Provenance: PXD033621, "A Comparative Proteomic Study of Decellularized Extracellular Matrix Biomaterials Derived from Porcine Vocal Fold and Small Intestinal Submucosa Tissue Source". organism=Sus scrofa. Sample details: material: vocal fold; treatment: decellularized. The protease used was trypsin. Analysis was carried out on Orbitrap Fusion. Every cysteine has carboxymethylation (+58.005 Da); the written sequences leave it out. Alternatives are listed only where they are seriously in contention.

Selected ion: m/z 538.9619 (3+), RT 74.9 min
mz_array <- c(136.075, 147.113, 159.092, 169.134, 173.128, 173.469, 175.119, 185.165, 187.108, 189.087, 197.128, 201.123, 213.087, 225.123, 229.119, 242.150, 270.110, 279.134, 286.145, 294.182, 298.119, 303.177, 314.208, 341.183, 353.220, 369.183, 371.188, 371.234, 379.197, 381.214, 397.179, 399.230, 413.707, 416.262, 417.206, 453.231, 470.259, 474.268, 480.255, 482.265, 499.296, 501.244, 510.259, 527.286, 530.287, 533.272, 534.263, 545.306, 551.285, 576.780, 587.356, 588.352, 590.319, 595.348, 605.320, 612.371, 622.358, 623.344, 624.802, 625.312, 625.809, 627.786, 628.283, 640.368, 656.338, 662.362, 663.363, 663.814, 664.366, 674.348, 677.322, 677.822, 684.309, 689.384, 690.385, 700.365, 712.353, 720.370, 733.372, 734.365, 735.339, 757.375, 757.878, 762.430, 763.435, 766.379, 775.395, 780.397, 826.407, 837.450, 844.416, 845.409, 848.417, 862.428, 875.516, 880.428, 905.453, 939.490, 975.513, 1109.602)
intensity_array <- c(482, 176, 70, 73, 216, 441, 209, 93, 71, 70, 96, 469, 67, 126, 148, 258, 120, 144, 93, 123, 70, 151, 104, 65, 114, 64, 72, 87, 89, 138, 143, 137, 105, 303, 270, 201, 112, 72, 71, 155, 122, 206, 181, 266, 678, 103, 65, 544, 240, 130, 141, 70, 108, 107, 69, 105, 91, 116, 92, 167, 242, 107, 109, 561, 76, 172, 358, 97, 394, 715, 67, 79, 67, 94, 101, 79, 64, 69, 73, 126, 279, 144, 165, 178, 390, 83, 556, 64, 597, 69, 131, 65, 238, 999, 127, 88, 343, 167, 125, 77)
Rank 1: LQEVGILSTEELQR (99%)
Modified residues: none
Elemental formula: C69H119N19O25
Theoretical neutral mass: 1613.8625 Da
Precursor mass error: +0.9 ppm
Share of listed intensity explained: 35%
Bonds covered: 12 of 13
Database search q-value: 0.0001
Order not fixed by the main ion series: L1-Q2
Peak annotations:
m/z 175.119: y1
m/z 225.123: b2-NH3
m/z 242.150: b2
m/z 303.177: y2
m/z 314.208: ILS internal
m/z 371.188: b3
m/z 379.197: y6-H2O^2
m/z 416.262: y3
m/z 453.231: b4-NH3
m/z 470.259: b4
m/z 510.259: b5-NH3
m/z 527.286: b5
m/z 545.306: y4
m/z 612.371: a6
m/z 622.358: b6-H2O
m/z 623.344: b6-NH3
m/z 640.368: b6
m/z 656.338: y5-H2O
m/z 674.348: y5
m/z 757.375: y6-H2O
m/z 775.395: y6
m/z 844.416: y7-H2O
m/z 845.409: y7-NH3
m/z 862.428: y7
m/z 975.513: y8